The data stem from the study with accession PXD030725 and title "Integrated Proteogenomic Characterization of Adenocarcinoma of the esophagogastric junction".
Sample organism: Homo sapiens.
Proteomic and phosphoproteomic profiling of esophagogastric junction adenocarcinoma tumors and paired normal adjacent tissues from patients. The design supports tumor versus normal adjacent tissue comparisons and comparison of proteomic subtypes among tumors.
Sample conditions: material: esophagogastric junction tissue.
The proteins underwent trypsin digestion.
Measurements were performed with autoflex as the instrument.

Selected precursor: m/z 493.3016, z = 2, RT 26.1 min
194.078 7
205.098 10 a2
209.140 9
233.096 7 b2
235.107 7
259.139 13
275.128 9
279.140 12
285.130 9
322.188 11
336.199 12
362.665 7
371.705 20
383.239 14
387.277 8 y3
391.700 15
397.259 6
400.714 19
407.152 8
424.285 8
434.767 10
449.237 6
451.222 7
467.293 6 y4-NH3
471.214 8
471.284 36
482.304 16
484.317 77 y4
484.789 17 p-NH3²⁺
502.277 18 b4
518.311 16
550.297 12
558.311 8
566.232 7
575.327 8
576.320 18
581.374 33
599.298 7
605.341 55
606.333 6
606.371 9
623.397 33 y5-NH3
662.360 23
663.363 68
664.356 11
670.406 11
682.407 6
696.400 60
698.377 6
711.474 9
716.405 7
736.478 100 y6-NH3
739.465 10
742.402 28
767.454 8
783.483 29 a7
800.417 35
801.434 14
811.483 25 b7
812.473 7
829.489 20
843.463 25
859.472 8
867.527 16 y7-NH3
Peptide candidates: {"TMLRPVLR": "95%"}
PTMs: none | Theoretical neutral mass: 984.5903 Da | Bond coverage: 4 of 7 | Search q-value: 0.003 | Source protein: Rho guanine nucleotide exchange factor 1 (ARHGEF1, Q92888) | Residues: 702-709 | Measured neutral mass: 984.589 Da | Order not shown by the fragments: T1-M2, L3-R4, V6-L7